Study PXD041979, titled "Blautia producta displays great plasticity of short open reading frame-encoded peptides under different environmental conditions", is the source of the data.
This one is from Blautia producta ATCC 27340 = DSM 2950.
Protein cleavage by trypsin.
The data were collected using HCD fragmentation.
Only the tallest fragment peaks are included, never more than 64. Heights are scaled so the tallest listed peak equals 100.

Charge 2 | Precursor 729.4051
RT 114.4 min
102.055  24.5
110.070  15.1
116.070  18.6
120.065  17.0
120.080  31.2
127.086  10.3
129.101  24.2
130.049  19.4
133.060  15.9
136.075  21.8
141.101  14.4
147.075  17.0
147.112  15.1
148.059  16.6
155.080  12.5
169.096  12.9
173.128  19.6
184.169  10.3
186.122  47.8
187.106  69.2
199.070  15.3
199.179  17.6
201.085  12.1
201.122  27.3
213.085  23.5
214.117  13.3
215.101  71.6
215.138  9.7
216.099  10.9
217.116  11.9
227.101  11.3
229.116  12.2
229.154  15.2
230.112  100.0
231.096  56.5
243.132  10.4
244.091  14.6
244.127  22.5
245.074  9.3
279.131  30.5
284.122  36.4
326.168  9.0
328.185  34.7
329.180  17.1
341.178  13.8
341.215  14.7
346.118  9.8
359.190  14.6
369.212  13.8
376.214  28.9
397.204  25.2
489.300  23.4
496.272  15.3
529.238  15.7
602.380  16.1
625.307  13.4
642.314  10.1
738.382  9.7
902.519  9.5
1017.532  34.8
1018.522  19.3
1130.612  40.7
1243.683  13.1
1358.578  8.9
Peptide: DVIIDNWLLTQK
P(correct): 99%
Close rivals: nothing close
Calculated monoisotopic mass: 1456.7926 Da | Precursor mass error: +2.1 ppm | Matched intensity: 29% | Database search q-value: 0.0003 | Protein match: Alpha-1,4 glucan phosphorylase (GXM18_14065, A0ABX6J8T9) | Protein positions: 45-56 | Observed mass: 1456.796 Da | Residues whose order the peaks leave open: D1-V2, D5-W7, T10-Q11
Peak labels:
* 215.101 = b2
* 187.106 = a2
* 1130.612 = y9
* 1017.532 = y8
* 328.185 = b3
* 376.214 = y3
* 129.101 = y1-H2O
* 489.300 = y4
* 602.380 = y5
* 529.238 = int(IDNW)
* 147.112 = y1
* 359.190 = y3-NH3
* 1243.683 = y10